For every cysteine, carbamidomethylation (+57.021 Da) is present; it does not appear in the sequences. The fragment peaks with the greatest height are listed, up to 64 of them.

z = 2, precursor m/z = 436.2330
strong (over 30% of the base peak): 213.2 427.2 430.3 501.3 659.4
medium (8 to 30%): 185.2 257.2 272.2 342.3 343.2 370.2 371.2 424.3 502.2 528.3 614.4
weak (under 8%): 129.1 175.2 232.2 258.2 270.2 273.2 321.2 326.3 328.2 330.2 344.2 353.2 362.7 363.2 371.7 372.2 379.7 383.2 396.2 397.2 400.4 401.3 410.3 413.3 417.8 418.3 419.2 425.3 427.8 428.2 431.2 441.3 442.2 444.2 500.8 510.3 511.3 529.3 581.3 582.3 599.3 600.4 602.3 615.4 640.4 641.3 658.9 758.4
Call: IVGTGPDGR
ID confidence: 99%
Close rivals: none close
Chemical formula: C36H62N12O13
Monoisotopic mass: 870.4559 Da
Intensity explained: 53%
Cleavages seen: 7 of 8
Protein: Dihydrolipoamide acetyltransferase component of pyruvate dehydrogenase complex (AB1Y20_011740, A0AB34II98)
Location: 295-303
Protein's organism: Prymnesium parvum
Precursor neutral mass: 870.451 Da
Order not fixed by the main ion series: P6-D7
Peak annotations:
- 659.4: y7
- 427.2: p-H2O++
- 501.3: y5
- 213.2: b2
- 185.2: a2
- 502.2: y5 isotope
- 444.2: y4
- 232.2: y2
- 602.3: y6
- 640.4: b7
- 270.2: b3
- 758.4: y8
- 353.2: b4-H2O
- 410.3: b5-H2O
- 175.2: y1

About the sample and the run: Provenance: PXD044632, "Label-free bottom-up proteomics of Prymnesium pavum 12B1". The sample analysed here came from Prymnesium parvum. Experimental condition: strain: 12B1; material: lyophilized cell pellet; extract: tryptic peptides (urea/SDS lysate). Protease used: trypsin. Acquired on Orbitrap Fusion with CID. Fragment m/z values are accurate only to about 0.5.